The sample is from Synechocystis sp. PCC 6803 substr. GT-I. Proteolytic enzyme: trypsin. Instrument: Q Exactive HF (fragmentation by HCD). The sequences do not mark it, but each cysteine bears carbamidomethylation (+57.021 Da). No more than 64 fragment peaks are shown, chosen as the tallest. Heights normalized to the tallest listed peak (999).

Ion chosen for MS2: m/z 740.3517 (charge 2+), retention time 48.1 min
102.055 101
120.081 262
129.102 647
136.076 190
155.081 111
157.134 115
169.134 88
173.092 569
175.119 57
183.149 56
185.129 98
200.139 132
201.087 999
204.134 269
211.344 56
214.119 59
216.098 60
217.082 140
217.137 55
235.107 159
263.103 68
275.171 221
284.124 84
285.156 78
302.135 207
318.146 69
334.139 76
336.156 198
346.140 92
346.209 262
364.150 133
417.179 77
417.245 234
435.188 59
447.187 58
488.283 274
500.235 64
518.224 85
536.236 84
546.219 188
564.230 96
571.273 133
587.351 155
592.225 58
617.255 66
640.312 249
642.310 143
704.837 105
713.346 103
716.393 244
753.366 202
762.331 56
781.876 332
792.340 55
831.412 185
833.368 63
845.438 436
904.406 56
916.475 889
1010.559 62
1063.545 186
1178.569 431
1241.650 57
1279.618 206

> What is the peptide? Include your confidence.
AETN[Deamidated]FAEEVAAAAKG 99%

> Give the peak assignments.
102.055 [imm. E]; 120.081 [imm. F]; 173.092 [a2]; 200.139 [int AK]; 201.087 [b2]; 204.134 [y2]; 214.119 [int AAA]; 217.082 [int TN[Deamidated]]; 235.107 [int N[Deamidated]F-CO]; 263.103 [int N[Deamidated]F]; 275.171 [y3]; 284.124 [b3-H2O]; 285.156 [int AAAA]; 302.135 [b3]; 334.139 [int N[Deamidated]FA]; 346.140 [int TN[Deamidated]F-H2O]; 346.209 [y4]; 364.150 [int TN[Deamidated]F]; 417.245 [y5]; 435.188 [int TN[Deamidated]FA]; 488.283 [y6]; 536.236 [a5]; 546.219 [b5-H2O]; 564.230 [b5]; 587.351 [y7]; 617.255 [b6-H2O]; 640.312 [y13²⁺]; 704.837 [y14²⁺]; 716.393 [y8]; 845.438 [y9]; 916.475 [y10]; 1063.545 [y11]; 1178.569 [y12]; 1279.618 [y13]

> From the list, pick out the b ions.
b2, b3 and b5.

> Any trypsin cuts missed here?
No cut occurred after K14, so the count is 1.